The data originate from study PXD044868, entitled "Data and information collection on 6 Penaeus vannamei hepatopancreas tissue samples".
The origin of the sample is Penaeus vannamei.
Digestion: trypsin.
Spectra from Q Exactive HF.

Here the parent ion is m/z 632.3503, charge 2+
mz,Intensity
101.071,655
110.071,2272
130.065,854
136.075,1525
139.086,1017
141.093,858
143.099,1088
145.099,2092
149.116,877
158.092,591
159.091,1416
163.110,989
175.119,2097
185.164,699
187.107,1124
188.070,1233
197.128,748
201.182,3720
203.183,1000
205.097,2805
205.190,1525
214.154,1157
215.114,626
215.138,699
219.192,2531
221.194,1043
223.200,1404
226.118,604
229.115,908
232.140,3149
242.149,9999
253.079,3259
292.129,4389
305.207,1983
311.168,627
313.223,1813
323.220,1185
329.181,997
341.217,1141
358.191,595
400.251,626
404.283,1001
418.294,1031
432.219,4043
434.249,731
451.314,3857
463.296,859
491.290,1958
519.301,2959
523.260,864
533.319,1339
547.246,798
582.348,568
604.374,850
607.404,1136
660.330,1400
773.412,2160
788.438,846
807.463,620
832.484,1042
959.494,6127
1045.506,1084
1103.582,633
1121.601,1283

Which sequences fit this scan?
(itraq8)-WLLDAEGR
Estimated confidence: firm

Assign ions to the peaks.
{"y1": 175.119, "y2": 232.140, "y4": 432.219, "y5": 547.246, "y6": 660.330, "y7": 773.412, "b1": 491.290, "b2": 604.374, "b4": 832.484, "y1-NH3": 158.092, "y2-NH3": 215.114, "a1": 463.296, "Imm-W": 159.091}

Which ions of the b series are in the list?
b1, b2 and b4.

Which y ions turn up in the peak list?
y1, y2, y4, y5, y6 and y7.

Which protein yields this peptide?
Peptidase M60 domain-containing protein (C7M84_018893, A0A423SGC5), residues 88 to 95.